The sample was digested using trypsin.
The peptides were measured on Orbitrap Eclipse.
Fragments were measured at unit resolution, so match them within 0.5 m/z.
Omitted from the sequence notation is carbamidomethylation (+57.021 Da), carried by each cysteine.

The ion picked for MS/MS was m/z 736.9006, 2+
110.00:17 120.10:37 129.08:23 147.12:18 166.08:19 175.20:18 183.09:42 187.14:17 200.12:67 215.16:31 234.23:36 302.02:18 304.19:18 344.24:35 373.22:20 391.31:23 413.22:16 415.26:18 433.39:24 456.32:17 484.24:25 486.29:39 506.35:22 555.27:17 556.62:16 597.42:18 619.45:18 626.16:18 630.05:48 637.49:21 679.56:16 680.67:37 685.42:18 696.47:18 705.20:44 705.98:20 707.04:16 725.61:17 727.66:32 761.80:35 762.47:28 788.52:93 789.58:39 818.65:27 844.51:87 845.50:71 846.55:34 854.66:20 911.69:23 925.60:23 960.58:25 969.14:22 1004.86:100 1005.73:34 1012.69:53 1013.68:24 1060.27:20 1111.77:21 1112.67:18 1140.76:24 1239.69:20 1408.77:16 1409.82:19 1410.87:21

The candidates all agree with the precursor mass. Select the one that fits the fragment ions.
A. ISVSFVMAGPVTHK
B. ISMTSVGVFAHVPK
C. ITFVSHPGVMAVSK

The answer is C, ITFVSHPGVMAVSK.

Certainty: firm, 99%
Explained peaks: H immonium 110.00; F immonium 120.10; y1-H2O 129.08; y1 147.12; a2 187.14; b2 215.16; y2 234.23; b3-H2O 344.24; a4 433.39; y11 2+ 556.62; y12 2+ 630.05; y13 2+ 680.67; b6 685.42; p-H2O 2+ 727.66; y8 788.52; y8 iso1 789.58; y9 925.60; y10 1012.69; y10 iso1 1013.68; y11 1111.77; y11 iso1 1112.67; b11 1140.76; b12 1239.69